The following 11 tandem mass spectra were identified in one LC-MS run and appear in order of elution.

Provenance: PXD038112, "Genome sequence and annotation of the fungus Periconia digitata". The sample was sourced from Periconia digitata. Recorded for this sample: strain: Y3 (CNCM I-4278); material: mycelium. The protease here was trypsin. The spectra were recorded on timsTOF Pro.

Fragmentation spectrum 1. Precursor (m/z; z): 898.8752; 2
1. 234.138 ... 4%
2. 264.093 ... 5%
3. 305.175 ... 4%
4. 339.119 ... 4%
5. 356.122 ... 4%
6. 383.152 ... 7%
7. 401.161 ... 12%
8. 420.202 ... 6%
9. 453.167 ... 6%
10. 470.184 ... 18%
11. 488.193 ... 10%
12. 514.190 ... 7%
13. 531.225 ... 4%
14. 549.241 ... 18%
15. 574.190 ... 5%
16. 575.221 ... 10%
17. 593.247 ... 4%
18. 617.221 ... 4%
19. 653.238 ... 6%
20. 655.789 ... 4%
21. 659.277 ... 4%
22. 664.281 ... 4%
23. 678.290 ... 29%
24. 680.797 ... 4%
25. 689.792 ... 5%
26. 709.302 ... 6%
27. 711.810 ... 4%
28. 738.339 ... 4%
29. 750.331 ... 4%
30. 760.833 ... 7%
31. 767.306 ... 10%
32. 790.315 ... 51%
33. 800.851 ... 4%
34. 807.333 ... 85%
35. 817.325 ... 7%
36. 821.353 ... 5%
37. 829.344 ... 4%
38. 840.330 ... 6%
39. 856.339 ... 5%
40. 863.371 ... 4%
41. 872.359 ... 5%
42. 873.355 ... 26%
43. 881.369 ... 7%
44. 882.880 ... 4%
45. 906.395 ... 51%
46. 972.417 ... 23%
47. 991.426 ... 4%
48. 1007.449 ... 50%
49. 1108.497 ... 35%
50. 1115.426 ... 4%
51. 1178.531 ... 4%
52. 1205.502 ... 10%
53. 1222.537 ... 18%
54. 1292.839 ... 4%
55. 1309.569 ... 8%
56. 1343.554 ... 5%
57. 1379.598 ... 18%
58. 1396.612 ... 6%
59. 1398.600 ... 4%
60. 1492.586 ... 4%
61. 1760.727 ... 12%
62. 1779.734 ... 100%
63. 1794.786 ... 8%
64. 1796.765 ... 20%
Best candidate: (-17.03)-QSTTSSNTTVEEEDASK
Confidence: near certain
Modifications: cyclisation to pyroglutamate on the N-terminus
Backbone bonds with an ion: 11 of 16
Source protein: STF2-like protein (PDIGIT_LOCUS11208, A0A9W4ULB0)
Peak identities: 305.175 = y3+, 420.202 = y4+, 549.241 = y5+, 678.290 = y6+, 807.333 = y7+, 906.395 = y8+, 1007.449 = y9+, 1108.497 = y10+, 1222.537 = y11+, 1309.569 = y12+, 1396.612 = y13+, 401.161 = b4+, 488.193 = b5+, 575.221 = b6+, 790.315 = b8+, 1492.586 = b14+, 1205.502 = y11-NH3+, 689.792 = y13-H2O++, 383.152 = b4-H2O+, 470.184 = b5-H2O+, 873.355 = b9-H2O+, 972.417 = b10-H2O+, 1796.765 = parent+

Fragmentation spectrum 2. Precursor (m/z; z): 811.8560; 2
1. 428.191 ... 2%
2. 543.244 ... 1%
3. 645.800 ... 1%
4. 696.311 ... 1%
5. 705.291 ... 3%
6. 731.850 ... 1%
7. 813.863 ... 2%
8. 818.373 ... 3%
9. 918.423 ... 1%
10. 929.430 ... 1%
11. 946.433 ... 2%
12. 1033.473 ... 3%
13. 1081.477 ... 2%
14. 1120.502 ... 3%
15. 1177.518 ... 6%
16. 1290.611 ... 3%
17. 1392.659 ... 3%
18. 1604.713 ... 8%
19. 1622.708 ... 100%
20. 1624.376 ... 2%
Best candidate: C(+57.02)ATLGSSQLYDHDR
Confidence: near certain
Modifications: carbamidomethylation on C1
Backbone bonds with an ion: 9 of 13
Source protein: histidine kinase (PDIGIT_LOCUS12871, A0A9W4XQ99)
Peak identities: 705.291 = y5+, 818.373 = y6+, 946.433 = y7+, 1033.473 = y8+, 1120.502 = y9+, 1177.518 = y10+, 1290.611 = y11+, 645.800 = y11++, 731.850 = y13++, 918.423 = b9+, 1081.477 = b10+, 428.191 = b4-H2O+, 1622.708 = parent+

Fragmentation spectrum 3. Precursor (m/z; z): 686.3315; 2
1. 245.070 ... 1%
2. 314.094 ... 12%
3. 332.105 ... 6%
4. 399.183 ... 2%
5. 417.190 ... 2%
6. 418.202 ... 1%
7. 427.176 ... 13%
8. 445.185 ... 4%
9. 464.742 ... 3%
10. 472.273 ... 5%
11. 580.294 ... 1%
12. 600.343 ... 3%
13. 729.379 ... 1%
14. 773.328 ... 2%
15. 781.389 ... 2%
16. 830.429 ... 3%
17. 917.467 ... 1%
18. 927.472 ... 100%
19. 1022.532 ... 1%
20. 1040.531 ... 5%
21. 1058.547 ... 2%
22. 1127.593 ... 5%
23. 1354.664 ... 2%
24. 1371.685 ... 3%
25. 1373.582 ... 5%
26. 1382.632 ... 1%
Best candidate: DESIPTEQPEVK
Confidence: near certain
Modifications: none
Backbone bonds with an ion: 7 of 11
Source protein: Mucin-7 (PDIGIT_LOCUS8812, A0A9W4UIQ4)
Peak identities: 472.273 = y4+, 600.343 = y5+, 729.379 = y6+, 830.429 = y7+, 927.472 = y8+, 1127.593 = y10+, 332.105 = b3+, 445.185 = b4+, 1022.532 = y9-H2O+, 314.094 = b3-H2O+, 427.176 = b4-H2O+

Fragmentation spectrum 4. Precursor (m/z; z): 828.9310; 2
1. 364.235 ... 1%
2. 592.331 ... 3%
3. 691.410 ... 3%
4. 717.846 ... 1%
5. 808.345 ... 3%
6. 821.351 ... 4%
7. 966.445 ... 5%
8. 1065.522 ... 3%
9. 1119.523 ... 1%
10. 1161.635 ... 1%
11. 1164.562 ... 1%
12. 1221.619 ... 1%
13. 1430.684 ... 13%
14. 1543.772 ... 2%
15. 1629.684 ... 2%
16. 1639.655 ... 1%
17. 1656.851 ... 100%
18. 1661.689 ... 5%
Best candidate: LLHEVVGENNIEYK
Confidence: very likely
Modifications: none
Backbone bonds with an ion: 5 of 13
Source protein: FAD-binding domain-containing protein (PDIGIT_LOCUS2288, A0A9W4XEU3)
Peak identities: 966.445 = y8+, 1065.522 = y9+, 1430.684 = y12+, 1543.772 = y13+, 364.235 = b3+, 691.410 = b6+, 1656.851 = parent+

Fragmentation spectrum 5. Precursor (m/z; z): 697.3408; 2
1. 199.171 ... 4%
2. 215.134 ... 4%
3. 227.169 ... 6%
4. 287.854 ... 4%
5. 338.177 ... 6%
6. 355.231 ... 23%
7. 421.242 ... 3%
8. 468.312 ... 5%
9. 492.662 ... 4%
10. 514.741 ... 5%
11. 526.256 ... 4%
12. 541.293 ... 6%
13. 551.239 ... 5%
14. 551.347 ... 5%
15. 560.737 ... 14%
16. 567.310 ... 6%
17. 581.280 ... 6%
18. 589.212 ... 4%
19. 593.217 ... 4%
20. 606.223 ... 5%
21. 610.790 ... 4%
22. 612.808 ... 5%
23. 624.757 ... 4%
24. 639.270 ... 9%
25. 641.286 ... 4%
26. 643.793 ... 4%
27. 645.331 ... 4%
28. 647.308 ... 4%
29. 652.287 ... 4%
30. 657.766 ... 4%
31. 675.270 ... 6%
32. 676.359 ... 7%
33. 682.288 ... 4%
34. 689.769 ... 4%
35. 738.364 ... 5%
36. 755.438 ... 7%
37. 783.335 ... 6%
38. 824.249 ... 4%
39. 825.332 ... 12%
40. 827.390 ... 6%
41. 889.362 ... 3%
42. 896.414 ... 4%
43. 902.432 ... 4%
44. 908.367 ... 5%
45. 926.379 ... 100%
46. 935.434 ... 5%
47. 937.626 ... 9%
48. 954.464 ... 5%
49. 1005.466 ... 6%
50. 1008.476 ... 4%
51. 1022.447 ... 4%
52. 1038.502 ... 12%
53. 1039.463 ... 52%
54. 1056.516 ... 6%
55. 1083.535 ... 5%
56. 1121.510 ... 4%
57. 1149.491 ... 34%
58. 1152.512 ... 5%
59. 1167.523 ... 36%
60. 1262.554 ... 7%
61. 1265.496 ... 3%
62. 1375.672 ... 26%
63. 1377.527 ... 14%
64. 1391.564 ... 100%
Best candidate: LIQITEGGEDYR
Confidence: near certain
Modifications: none
Backbone bonds with an ion: 6 of 11
Source protein: WD40 repeat-like protein (PDIGIT_LOCUS1128, A0A9W4U2B1)
Peak identities: 338.177 = y2+, 639.270 = y5+, 825.332 = y7+, 926.379 = y8+, 1039.463 = y9+, 1167.523 = y10+, 355.231 = b3+, 468.312 = b4+, 1056.516 = b10+, 908.367 = y8-H2O+, 1022.447 = y9-NH3+, 551.347 = b5-H2O+, 1038.502 = b10-H2O+

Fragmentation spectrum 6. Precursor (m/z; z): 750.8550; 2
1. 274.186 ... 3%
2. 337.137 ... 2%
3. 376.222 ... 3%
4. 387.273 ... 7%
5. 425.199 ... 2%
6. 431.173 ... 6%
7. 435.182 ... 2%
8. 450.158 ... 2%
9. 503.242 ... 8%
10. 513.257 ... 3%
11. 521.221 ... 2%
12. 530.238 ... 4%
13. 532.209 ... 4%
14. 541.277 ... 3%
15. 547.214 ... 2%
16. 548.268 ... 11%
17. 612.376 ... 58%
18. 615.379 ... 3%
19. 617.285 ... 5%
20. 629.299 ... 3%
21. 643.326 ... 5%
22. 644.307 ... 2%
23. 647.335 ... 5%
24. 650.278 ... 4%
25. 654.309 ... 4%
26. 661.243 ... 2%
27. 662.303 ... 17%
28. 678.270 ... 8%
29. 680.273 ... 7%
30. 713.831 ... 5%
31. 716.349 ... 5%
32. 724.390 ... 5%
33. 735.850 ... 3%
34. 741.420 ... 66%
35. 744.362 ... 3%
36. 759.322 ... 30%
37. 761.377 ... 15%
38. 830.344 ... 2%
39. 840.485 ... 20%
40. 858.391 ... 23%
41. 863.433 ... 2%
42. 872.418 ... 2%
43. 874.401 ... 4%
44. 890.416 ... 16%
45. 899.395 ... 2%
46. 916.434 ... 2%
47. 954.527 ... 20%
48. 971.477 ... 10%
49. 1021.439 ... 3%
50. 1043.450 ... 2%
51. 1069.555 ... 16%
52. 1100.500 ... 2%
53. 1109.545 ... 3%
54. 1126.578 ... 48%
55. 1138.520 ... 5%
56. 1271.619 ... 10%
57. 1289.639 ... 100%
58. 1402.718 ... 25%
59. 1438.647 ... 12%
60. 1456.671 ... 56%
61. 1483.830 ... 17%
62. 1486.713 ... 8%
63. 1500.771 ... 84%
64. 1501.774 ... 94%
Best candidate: SIDDVIVPEGDDAR
Confidence: very likely
Modifications: none
Backbone bonds with an ion: 4 of 13
Source protein: Kinesin motor domain-containing protein (PDIGIT_LOCUS701, A0A9W4XDF8)
Peak identities: 759.322 = y7+, 858.391 = y8+, 971.477 = y9+, 431.173 = b4+, 530.238 = b5+, 643.326 = b6+, 724.390 = b7-H2O+
Probably co-isolated: VLYGDNVEPQLVR, 2+, precursor 751.40. Ions: 274.186 = y2+, 376.222 = b3+, 548.268 = b5+, 612.376 = y5+, 741.420 = y6+, 761.377 = b7+, 840.485 = y7+, 890.416 = b8+, 954.527 = y8+, 1069.555 = y9+, 1126.578 = y10+, 1289.639 = y11+, 1402.718 = y12+

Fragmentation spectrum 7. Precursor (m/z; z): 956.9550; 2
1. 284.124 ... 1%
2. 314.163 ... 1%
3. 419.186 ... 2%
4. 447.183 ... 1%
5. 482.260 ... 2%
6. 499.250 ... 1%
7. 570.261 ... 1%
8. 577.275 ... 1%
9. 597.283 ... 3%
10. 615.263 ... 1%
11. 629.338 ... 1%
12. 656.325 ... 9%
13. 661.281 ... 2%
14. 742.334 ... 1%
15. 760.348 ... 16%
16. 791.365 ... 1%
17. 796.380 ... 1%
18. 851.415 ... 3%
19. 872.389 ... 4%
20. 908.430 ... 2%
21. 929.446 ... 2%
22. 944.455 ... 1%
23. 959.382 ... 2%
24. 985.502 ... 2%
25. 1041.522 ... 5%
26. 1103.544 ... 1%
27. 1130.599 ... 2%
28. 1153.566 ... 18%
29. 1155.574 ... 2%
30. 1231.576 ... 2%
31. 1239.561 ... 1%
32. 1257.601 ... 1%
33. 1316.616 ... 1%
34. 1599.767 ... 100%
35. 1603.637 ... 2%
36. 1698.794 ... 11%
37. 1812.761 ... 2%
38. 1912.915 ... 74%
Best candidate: VDVPADYPALSEPEDPAK
Confidence: very likely
Modifications: none
Backbone bonds with an ion: 8 of 17
Source protein: HTH APSES-type domain-containing protein (PDIGIT_LOCUS1897, A0A9W4U726)
Peak identities: 656.325 = y6+, 872.389 = y8+, 985.502 = y9+, 1153.566 = y11+, 1316.616 = y12+, 1599.767 = y15+, 1698.794 = y16+, 482.260 = b5+, 597.283 = b6+, 760.348 = b7+, 1041.522 = b10+, 1257.601 = b12+, 791.365 = y15-H2O++, 742.334 = b7-H2O+, 1912.915 = parent+, 284.124 = internal-PAD, 447.183 = internal-PADY

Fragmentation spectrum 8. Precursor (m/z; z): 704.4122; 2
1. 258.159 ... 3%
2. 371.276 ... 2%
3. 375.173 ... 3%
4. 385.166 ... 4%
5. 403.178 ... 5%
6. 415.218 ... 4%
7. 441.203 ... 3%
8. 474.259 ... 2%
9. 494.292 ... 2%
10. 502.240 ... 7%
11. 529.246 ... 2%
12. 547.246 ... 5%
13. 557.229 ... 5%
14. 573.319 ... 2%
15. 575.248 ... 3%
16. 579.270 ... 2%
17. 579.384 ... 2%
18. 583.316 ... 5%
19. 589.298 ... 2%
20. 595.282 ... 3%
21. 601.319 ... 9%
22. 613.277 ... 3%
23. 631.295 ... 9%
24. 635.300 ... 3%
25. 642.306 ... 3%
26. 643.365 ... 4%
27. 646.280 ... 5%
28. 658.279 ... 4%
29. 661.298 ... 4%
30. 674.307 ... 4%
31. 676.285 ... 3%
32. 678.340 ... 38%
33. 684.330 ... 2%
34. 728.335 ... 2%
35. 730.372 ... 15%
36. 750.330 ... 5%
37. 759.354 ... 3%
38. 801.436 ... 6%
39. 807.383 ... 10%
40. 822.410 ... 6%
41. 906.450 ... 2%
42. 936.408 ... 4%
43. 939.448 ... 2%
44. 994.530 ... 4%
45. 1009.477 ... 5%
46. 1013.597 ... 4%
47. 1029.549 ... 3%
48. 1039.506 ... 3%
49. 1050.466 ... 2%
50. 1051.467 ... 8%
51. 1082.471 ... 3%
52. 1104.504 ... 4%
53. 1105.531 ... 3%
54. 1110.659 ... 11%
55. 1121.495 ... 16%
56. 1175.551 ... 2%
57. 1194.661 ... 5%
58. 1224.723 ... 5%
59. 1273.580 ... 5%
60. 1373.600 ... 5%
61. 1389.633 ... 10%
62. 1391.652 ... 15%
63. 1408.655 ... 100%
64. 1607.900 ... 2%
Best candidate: SPLPVLASGLPTGAK
Confidence: very likely
Modifications: none
Backbone bonds with an ion: 5 of 14
Source protein: Leukotriene A(4) hydrolase (PDIGIT_LOCUS10203, A0A9W4UJG7)
Peak identities: 643.365 = y7+, 801.436 = y9+, 1013.597 = y11+, 1110.659 = y12+, 494.292 = b5+

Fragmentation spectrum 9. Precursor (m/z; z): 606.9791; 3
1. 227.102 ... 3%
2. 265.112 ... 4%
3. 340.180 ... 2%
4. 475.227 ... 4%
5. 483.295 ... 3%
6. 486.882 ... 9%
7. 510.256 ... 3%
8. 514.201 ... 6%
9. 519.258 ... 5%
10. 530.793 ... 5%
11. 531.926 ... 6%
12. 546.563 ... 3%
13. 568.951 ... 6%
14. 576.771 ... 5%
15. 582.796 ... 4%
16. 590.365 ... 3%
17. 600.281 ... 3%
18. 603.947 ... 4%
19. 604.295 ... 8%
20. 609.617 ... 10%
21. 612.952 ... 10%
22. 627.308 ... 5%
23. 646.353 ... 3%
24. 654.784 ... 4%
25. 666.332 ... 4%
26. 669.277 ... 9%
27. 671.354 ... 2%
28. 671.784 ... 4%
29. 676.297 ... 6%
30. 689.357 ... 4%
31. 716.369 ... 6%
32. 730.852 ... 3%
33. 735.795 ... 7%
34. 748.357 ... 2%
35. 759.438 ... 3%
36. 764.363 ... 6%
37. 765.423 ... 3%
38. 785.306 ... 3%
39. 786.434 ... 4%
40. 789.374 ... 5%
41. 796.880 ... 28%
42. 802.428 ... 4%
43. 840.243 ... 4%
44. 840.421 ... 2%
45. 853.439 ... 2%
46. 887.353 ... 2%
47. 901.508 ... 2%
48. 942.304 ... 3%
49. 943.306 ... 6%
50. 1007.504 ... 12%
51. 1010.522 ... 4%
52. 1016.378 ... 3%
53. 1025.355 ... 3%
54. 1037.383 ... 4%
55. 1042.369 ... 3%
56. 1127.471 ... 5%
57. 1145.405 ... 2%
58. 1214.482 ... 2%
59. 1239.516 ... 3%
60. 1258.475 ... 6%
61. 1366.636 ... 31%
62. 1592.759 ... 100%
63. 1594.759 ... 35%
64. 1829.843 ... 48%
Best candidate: IIPEIDMPGHANLGWR
Confidence: very likely
Modifications: none
Backbone bonds with an ion: 4 of 15
Source protein: Beta-hexosaminidase (PDIGIT_LOCUS11909, A0A9W4UMM9)
Peak identities: 853.439 = y7+, 1007.504 = y9+, 748.357 = y13++, 1592.759 = y14+, 796.880 = y14++

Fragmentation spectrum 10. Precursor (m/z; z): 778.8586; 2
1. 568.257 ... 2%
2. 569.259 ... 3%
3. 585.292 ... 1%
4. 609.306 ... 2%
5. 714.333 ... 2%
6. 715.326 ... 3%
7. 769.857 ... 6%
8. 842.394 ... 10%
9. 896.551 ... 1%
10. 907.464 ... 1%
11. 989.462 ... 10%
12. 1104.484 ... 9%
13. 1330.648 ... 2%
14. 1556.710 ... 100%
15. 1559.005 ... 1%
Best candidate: (-17.03)-QDLLDFGAEHTEAK
Confidence: very likely
Modifications: cyclisation to pyroglutamate on the N-terminus
Backbone bonds with an ion: 6 of 13
Source protein: GRIP domain-containing protein (PDIGIT_LOCUS13170, A0A9W4UTF3)
Peak identities: 585.292 = y5+, 714.333 = y6+, 842.394 = y8+, 989.462 = y9+, 1104.484 = y10+, 1330.648 = y12+, 568.257 = b5+, 715.326 = b6+, 769.857 = parent-H2O++, 1556.710 = parent+

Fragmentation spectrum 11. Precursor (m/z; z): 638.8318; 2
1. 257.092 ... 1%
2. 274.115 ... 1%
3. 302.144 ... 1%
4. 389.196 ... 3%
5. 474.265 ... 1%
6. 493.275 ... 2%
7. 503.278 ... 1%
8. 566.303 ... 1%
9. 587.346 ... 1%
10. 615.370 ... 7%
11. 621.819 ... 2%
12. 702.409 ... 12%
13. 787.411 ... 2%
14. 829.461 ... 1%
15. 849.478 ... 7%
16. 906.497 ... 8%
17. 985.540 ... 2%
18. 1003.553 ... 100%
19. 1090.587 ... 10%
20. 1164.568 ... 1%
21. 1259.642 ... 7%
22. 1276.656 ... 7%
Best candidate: WSPGFSLLGNAK
Confidence: very likely
Modifications: none
Backbone bonds with an ion: 6 of 11
Source protein: Cytochrome b-c1 complex subunit 2, mitochondrial (PDIGIT_LOCUS4020, A0A9W4U9T1)
Peak identities: 615.370 = y6+, 702.409 = y7+, 849.478 = y8+, 906.497 = y9+, 1003.553 = y10+, 1090.587 = y11+, 274.115 = b2+, 985.540 = y10-H2O+, 493.275 = y10-H2O++, 1276.656 = parent+